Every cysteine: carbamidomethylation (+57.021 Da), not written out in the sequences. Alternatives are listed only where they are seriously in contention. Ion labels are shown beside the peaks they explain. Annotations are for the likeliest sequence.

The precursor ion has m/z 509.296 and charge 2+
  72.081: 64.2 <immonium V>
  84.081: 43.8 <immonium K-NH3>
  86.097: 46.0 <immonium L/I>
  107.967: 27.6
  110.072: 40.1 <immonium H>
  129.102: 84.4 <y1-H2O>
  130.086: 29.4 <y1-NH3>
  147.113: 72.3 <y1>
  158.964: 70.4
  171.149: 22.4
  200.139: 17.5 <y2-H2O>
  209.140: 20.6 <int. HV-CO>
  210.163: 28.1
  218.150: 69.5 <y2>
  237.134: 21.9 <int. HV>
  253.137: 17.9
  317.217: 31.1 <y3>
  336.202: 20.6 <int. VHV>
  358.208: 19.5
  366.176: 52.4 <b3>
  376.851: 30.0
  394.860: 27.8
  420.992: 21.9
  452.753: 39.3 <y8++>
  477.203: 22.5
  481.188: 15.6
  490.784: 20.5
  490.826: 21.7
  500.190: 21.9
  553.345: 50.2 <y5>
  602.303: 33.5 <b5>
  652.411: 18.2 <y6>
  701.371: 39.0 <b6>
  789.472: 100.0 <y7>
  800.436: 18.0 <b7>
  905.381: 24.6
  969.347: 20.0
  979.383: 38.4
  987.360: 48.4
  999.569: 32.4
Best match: LDHVHVVAK
P(correct): 99%
PTMs: none; Chemical formula: C46H76N14O12; Matched intensity: 63%; Protein: Putative FeS assembly ATPase SufC (sufC, A0A060HL39); Residues: 221-229; Organism: Nitrososphaera viennensis; Observed mass: 1016.577 Da

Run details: Derived from Nitrososphaera viennensis EN76. Sample conditions: strain: EN76; material: membrane fraction; medium: freshwater medium with ammonium chloride and pyruvate; setting: continuous bioreactor culture; extract: n-dodecyl-beta-D-maltoside solubilised membrane proteins, gel bands. Cleavage enzyme: trypsin. Instrument for these spectra: Q Exactive HF. Fragment peaks have been charge-reduced to 1+ wherever their charge could be determined.